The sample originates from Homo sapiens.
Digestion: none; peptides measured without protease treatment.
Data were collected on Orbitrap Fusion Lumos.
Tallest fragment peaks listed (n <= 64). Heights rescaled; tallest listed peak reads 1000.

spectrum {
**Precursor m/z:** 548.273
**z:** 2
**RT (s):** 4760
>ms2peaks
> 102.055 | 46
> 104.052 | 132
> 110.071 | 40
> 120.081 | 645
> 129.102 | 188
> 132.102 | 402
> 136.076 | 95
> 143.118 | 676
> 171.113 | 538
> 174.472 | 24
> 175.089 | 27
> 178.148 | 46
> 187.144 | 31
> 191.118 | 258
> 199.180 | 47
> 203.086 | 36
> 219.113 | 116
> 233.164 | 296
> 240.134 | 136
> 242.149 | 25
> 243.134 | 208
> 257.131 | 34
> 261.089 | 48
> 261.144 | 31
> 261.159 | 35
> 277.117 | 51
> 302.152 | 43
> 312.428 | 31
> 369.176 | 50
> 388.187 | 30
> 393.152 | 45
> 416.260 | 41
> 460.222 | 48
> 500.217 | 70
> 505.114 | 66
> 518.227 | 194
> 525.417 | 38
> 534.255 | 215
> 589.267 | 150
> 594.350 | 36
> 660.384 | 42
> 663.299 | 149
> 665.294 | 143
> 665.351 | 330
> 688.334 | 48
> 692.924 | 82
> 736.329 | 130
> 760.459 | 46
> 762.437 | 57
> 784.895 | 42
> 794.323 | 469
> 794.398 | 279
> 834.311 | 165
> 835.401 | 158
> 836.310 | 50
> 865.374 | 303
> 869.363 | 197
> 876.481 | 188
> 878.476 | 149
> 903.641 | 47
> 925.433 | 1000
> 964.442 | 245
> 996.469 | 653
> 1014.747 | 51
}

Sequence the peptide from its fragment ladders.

The precursor at m/z 548.273, charge 2+, has a neutral mass of 1094.531 Da.

y ions in order from the C-terminus, measured from water plus a proton (19.018):
y1 132.102: +113.084 = L/I
y2 261.144: +129.042 = E
y ion 665.351: +404.207 = a stretch of undetermined residues
y ion 794.398: +129.047 = E
y ion 925.433: +131.035 = M
y ion 996.469: +71.036 = A
End of the y ladder to MH+: 99.07 = V

From the N-terminus, the b series, with one proton (1.007) as its origin:
b2 171.113: +170.106 = possibly A + V, or G + L/I
b3 302.152: +131.039 = M
b ion 688.334: +386.182 = a stretch of undetermined residues
b ion 835.401: +147.067 = F
b ion 964.442: +129.041 = E
Whole peptide (MH+, less water) minus the last b ion: 113.09 = L/I

Between the cleavages of b 688.334 and y 665.351, by the precursor mass: 257.14 = possibly E + K, or R + T

From these steps alone: VAME<gap 257.14>FEL. I and L are not distinguished.

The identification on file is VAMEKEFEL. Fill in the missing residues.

KE accounts for the 257.14 gap (calc. 257.138).
Peptide mass: 1094.532 Da (calculated).

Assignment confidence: firm
Interpreted peaks: {"102.055": "imm. E", "104.052": "imm. M", "120.081": "imm. F", "132.102": "y1", "143.118": "a2", "171.113": "b2", "175.089": "int AM-CO", "203.086": "int AM", "243.134": "y2-H2O", "261.089": "int ME", "261.144": "y2", "277.117": "int EF", "302.152": "b3", "460.222": "int AMEK", "518.227": "int MEKE", "534.255": "int EKEF", "665.351": "y5", "688.334": "b6", "794.398": "y6", "835.401": "b7", "925.433": "y7", "964.442": "b8", "996.469": "y8"}